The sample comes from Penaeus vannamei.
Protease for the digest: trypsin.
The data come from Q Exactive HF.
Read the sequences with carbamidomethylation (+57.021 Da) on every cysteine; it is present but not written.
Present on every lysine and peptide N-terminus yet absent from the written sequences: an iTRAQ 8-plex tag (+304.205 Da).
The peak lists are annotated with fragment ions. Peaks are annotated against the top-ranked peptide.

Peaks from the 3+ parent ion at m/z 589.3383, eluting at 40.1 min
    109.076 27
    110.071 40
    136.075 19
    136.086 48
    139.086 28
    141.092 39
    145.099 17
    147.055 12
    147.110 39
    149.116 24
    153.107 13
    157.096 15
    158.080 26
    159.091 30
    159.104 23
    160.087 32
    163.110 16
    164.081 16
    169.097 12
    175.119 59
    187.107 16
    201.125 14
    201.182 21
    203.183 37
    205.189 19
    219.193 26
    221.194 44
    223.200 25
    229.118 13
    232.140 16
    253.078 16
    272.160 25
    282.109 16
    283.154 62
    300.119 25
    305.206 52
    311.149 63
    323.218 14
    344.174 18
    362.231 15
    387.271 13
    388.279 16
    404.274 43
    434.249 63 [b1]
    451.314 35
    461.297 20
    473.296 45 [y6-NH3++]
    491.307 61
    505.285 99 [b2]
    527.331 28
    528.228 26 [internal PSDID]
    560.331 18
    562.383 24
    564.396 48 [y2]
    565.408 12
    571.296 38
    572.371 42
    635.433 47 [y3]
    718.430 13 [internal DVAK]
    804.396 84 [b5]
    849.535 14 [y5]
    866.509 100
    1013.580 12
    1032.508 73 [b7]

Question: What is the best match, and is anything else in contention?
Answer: EAPSDIDVAKL
Probability: 99%

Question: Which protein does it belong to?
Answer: Metalloendopeptidase (C7M84_007955, A0A423TAW0), residues 190 to 200.